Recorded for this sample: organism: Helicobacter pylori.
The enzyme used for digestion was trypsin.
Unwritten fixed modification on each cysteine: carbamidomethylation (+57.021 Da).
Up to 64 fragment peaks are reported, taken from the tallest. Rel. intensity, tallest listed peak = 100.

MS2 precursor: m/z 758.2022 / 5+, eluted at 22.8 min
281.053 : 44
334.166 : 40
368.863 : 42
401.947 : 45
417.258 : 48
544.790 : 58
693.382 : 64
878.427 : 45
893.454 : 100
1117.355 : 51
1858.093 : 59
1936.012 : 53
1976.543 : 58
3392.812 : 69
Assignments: {"417.258": "y3 +NRK", "893.454": "y7", "693.382": "b12 2+"}
Suggested sequence: RLRPSSFEDIIAIIALGRPGPMESGMVDDFVNRK, probability 0.60